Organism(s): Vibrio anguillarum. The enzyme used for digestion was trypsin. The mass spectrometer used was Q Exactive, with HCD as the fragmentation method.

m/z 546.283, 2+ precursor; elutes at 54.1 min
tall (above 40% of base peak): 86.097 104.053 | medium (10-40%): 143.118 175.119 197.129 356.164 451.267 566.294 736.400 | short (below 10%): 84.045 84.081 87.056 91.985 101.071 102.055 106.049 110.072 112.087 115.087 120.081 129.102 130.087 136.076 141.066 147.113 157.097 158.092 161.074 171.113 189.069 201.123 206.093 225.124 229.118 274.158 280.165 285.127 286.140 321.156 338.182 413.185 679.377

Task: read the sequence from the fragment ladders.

The neutral mass is 1090.551 Da for the 2+ precursor at m/z 546.283.

y series (read from the C-terminus; start 19.018, water plus a proton):
y1 175.119: +156.101 = R
y2 338.182: +163.063 = Y
y3 451.267: +113.085 = L/I
y4 566.294: +115.027 = D
y5 679.377: +113.083 = L/I
y6 736.400: +57.023 = G
Difference between MH+ and the last y ion: 355.16 = a gap of unknown composition

b-ion series, N-terminus onward, starting at 1.007 (a proton):
b(n) 225.124: +224.117 = a gap of unknown composition
b(n) 356.164: +131.040 = M
b(n) 413.185: +57.021 = G

Sequence with mass gaps: (224.117 Da)MGLDLYR. Mass does not tell L from I, so L stands for either.

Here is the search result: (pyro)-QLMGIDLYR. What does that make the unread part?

224.117 Da is (pyro)-QL, whose residues add up to 224.116.
The peptide's calculated mass is 1090.548 Da.

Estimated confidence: firm
Fragment annotation: 84.045 a1, 86.097 imm. L/I, 101.071 imm. Q, 104.053 imm. M, 112.087 imm. R-NH3, 136.076 imm. Y, 143.118 internal-GI-CO, 158.092 y1-NH3, 161.074 internal-MG-CO, 171.113 internal-GI, 175.119 y1, 189.069 internal-MG, 197.129 a2, 201.123 internal-ID-CO, 225.124 b2, 229.118 internal-ID, 286.140 internal-GID, 321.156 y2-NH3, 338.182 y2, 356.164 b3, 413.185 b4, 451.267 y3, 566.294 y4, 679.377 y5, 736.400 y6